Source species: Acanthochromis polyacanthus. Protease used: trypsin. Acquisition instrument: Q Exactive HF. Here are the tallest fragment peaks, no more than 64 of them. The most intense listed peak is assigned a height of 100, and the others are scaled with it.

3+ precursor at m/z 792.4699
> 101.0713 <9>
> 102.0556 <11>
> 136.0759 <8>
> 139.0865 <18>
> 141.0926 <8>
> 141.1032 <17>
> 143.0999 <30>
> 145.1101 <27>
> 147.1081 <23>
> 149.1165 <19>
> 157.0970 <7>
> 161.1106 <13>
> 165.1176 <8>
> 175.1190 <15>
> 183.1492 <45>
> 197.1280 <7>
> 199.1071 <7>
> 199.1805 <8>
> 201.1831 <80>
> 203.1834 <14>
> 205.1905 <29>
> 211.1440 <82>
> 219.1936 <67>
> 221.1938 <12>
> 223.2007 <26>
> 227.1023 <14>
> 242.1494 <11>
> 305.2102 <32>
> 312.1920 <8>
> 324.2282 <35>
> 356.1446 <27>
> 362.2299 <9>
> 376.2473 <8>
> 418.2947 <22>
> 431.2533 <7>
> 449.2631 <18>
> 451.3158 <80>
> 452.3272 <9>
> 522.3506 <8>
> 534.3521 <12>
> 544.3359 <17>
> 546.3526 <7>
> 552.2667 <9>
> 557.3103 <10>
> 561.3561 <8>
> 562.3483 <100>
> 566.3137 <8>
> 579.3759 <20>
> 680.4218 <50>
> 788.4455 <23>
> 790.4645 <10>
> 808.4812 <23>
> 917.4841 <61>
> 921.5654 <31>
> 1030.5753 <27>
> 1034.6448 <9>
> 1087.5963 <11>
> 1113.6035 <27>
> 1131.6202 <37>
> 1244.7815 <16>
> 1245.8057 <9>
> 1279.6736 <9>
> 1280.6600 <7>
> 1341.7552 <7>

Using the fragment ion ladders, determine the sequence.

The precursor appears at m/z 792.4699 with charge 3+; its neutral mass is 2374.388 Da.

Take water plus a proton (19.018) as the start and read the y series from the C-terminus:
y1 451.3158: +432.2980 = K(+304.21)
y2 579.3759: +128.0601 = Q
y3 680.4218: +101.0459 = T
y4 808.4812: +128.0594 = Q
y5 921.5654: +113.0842 = L/I
y6 1034.6448: +113.0794 = L/I
y8 1244.7815: +210.1367 = a gap consistent with L/I + P
Delta (MH+ - last y): 1130.61 = a gap, left open

b ladder from the N-terminus, baseline proton = 1.007:
b1 362.2299: +361.2226 = G with the terminal +304.21
b2 449.2631: +87.0332 = S
b3 562.3483: +113.0852 = L/I
b5 788.4455: +226.0972 = a gap consistent with E + P
b6 917.4841: +129.0386 = E
b7 1030.5753: +113.0912 = L/I
b8 1131.6202: +101.0449 = T
b10 1341.7552: +210.1350 = a gap consistent with L/I + P

Partial sequence: (itraq8)-GSL[226.0972]ELT[210.1350]LLQTQK(itraq8). L is written for L/I.

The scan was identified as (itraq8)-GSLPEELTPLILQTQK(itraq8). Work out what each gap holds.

The gap of 226.0972 is PE, calculated 226.095.
The gap of 210.1350 is PL, calculated 210.137.
The peptide's calculated mass is 2374.393 Da.

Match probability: 99%
Matched peaks: 101.0713: Imm-Q, 102.0556: Imm-E, 183.1492: int LP-CO, 199.1071: int TP, 211.1440: int LP, 227.1023: int PE, 242.1494: int LQ, 305.2102: tag ion, 312.1920: int LTP, 324.2282: int PLI, 356.1446: int PEE, 362.2299: b_1, 431.2533: b_2-H2O, 449.2631: b_2, 451.3158: y_1, 534.3521: a_3, 544.3359: b_3-H2O, 562.3483: b_3, 579.3759: y_2, 680.4218: y_3, 788.4455: b_5, 790.4645: y_4-H2O, 808.4812: y_4, 917.4841: b_6, 921.5654: y_5, 1030.5753: b_7, 1034.6448: y_6, 1113.6035: b_8-H2O, 1131.6202: b_8, 1244.7815: y_8, 1341.7552: b_10